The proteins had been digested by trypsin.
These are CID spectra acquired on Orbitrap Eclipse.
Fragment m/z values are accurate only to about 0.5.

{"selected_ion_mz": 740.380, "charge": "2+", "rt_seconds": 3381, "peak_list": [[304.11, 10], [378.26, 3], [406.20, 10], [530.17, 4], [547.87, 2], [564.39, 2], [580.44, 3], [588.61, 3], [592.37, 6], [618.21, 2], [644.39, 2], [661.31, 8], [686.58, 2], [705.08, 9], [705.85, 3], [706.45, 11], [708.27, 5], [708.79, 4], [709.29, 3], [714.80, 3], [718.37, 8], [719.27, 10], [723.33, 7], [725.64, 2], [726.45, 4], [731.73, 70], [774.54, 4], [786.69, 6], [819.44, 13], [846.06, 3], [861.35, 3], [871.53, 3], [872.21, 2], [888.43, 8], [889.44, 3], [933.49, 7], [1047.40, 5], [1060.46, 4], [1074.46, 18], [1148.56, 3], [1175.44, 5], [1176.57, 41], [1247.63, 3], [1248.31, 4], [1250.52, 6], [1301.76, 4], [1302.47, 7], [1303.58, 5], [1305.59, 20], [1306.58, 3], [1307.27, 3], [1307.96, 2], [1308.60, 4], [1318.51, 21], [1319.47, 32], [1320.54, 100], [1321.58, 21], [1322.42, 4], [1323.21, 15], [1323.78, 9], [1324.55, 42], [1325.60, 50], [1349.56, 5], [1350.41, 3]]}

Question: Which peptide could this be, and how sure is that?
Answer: (tmtpro)-TWNLNNEER - secure, 99%

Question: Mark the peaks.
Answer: [(304.11, "y2"), (661.31, "y5"), (888.43, "y7"), (1074.46, "y8"), (406.20, "b1"), (592.37, "b2"), (706.45, "b3"), (819.44, "b4"), (933.49, "b5"), (1047.40, "b6"), (1176.57, "b7"), (1305.59, "b8"), (530.17, "y4-NH3"), (378.26, "a1"), (564.39, "a2"), (1148.56, "a7"), (731.73, "parent-H2O++"), (889.44, "y7 13C"), (1306.58, "b8 13C")]